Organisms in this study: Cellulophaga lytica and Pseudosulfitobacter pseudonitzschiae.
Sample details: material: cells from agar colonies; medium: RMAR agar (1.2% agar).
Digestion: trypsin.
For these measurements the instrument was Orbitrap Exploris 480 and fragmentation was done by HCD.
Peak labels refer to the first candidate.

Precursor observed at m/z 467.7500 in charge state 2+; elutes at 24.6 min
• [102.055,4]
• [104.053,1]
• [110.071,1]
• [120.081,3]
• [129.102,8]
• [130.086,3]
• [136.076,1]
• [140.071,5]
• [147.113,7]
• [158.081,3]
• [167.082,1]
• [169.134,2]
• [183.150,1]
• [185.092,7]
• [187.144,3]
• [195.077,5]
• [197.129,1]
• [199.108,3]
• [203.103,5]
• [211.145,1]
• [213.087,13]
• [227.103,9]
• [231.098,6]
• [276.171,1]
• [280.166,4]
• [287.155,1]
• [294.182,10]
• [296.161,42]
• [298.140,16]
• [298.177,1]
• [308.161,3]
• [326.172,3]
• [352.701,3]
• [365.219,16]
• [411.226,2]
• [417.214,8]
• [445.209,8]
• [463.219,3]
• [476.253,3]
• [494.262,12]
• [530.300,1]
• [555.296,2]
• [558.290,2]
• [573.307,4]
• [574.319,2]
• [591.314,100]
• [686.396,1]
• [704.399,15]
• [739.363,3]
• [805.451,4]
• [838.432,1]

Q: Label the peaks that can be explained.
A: 102.055 is a1 | 120.081 is Imm-F | 129.102 is y1-H2O | 130.086 is y1-NH3 | 147.113 is y1 | 183.150 is internal LP-CO | 199.108 is internal PE-CO | 203.103 is a2 | 211.145 is internal LP | 213.087 is b2-H2O | 227.103 is internal PE | 231.098 is b2 | 276.171 is y2-H2O | 287.155 is y5-H2O(2+) | 294.182 is y2 | 296.161 is y5(2+) | 298.140 is internal PEA | 326.172 is b3-H2O | 352.701 is y6(2+) | 365.219 is y3 | 411.226 is internal LPEA | 445.209 is internal PEAF | 476.253 is y4-H2O | 494.262 is y4 | 573.307 is y5-H2O | 591.314 is y5 | 704.399 is y6 | 805.451 is y7

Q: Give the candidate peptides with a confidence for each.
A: ETLPEAFK
Estimated confidence: 0.99
Other candidates: none